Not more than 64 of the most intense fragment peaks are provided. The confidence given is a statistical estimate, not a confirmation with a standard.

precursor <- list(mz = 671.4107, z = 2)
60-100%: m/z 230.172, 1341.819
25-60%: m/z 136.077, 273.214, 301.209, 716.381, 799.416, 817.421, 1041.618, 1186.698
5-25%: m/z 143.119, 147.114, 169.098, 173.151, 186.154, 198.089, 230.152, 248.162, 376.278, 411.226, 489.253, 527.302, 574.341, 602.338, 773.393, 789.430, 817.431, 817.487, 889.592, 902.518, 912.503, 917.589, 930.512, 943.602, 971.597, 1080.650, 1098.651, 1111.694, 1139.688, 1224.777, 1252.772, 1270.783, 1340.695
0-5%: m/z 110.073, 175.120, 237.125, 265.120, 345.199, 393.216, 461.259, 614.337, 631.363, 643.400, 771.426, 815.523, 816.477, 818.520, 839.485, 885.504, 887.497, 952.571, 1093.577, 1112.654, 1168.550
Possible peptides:
1. (tmt)-APESK(tmt)PALA (confidence 99%)
PTMs: a TMT 6/10/11-plex tag on the N-terminus and a TMT 6/10/11-plex tag on K5; Theoretical neutral mass: 1340.8069 Da; Precursor error: -0.1 ppm; Explained intensity: 43%; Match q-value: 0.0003; Neutral mass: 1340.807 Da; Order taken from the database: P2-E3, P6-A7
Ion assignments: 815.523: y6; 1041.618: y8 +PE; 301.209: b1 +(tmt)-A; 527.302: b3 +PE; 614.337: b4 +S; 971.597: b5 +K(tmt); 1139.688: b7 +PA; 1252.772: b8 +L; 273.214: a1; 943.602: a5; 1111.694: a7; 1224.777: a8; 1341.819: prec; 230.172: cleaved tag

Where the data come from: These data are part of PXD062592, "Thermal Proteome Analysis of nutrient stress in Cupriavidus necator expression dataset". Sample from Cupriavidus necator H16. Sample conditions: strain: H16; material: cells. Proteins were proteolysed with trypsin. Spectra were acquired on Q Exactive. Multiply charged fragments may be listed at their singly charged m/z, since the data were charge-deconvoluted.